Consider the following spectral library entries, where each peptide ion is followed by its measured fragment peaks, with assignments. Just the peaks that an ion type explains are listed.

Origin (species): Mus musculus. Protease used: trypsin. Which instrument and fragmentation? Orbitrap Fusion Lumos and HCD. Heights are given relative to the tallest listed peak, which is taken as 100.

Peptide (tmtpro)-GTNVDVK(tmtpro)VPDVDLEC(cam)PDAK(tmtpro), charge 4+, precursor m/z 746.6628
185.092	6	internal PD-CO
187.108	2	internal VD-CO
201.124	4	internal DL-CO
213.087	21	internal PD
215.103	2	internal VD
229.119	3	internal DL
243.134	2	internal LE
284.124	4	internal PDA
290.080	3	internal EC(cam)
305.215	10	cleaved tag
312.156	8	internal VPD
358.162	3	internal DLE
358.717	3	y4-H2O++
362.236	2	b1+
367.722	35	y4++
373.118	5	internal C(cam)PD
427.182	19	internal PDVD
438.732	5	y5-H2O++
439.228	2	y5-NH3++
444.155	2	internal C(cam)PDA
447.737	15	y5++
451.320	33	y1+
463.285	3	b2+
522.357	42	y2+
532.379	6	internal VK(tmtpro)
540.267	6	internal PDVDL
577.327	17	b3+
619.375	2	y3-H2O+
631.448	3	internal VK(tmtpro)V
637.385	29	y3+
647.409	8	internal DVK(tmtpro)
652.898	2	b7-H2O++
653.394	2	b7-NH3++
661.901	76	b7++
669.309	10	internal PDVDLE
676.395	7	b4+
702.431	2	b8-H2O++
711.435	100	b8++
716.427	3	y4-H2O+
734.438	80	y4+
791.423	25	b5+
817.475	19	b10++
867.009	4	b11++
867.503	6	b11++ iso1
890.491	7	b6+
894.469	13	y5+
924.523	30	b12++
981.063	7	b13++
1023.507	3	y6+
1036.582	2	b14-H2O++
1045.586	15	b14++
1125.601	4	b15++
1322.801	2	b7+
1421.867	3	b8+
1562.770	2	y11+
Est. probability: 99%